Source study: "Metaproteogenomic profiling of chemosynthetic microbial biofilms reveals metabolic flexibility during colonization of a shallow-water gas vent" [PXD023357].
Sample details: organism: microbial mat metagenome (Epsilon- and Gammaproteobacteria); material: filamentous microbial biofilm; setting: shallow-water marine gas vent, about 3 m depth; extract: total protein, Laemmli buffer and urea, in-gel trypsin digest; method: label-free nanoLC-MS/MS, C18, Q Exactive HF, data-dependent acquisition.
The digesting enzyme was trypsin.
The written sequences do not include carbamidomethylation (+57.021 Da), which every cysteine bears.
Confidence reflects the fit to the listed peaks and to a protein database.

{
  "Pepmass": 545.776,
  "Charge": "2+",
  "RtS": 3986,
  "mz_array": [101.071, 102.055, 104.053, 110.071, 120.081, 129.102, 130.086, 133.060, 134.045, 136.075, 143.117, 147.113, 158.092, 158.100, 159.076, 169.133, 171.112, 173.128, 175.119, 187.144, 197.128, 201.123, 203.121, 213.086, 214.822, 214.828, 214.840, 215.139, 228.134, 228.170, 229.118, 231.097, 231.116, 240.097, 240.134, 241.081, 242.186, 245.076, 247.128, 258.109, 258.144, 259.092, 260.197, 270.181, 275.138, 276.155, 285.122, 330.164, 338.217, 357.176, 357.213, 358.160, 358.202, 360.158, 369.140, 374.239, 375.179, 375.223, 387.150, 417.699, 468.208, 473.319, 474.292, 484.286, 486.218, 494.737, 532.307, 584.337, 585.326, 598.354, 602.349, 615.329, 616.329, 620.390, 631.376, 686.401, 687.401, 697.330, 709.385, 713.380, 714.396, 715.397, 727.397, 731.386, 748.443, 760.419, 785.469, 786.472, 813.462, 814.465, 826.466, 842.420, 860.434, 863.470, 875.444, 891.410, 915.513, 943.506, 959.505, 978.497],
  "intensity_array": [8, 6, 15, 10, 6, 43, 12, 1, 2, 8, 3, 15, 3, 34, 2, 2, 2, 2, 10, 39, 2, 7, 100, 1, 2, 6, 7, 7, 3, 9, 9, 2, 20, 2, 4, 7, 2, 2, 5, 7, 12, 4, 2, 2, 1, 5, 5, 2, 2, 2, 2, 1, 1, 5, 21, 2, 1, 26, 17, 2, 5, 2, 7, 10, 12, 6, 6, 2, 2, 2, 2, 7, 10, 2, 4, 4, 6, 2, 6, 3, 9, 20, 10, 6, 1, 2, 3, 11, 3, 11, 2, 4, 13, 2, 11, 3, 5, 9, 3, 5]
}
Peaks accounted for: 203.121 = a2, 375.223 = y3, 369.140 = int EEQ-18, 231.116 = b2, 387.150 = int EEQ, 104.053 = immonium M, 860.434 = y7, 486.218 = int VEEQ, 229.118 = y2-18, 101.071 = immonium Q, 474.292 = y4, 102.055 = immonium E, 731.386 = y6, 360.158 = b3, 247.128 = y2, 842.420 = y7-18, 713.380 = y6-18, 959.505 = y8, 585.326 = y5-17, 602.349 = y5, 357.176 = int EQV, 134.045 = y1, 357.213 = y3-18, 584.337 = y5-18, 358.160 = int VEE
Peptide matches:
#1 MVEEQVKLD | very high, 99%
Modified residues: none | Molecular formula: C46H79N11O17S | Calculated mass: 1089.5376 Da | Share of listed intensity explained: 38% | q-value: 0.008 | Measured neutral mass: 1089.537 Da | Residues the ladder does not order: none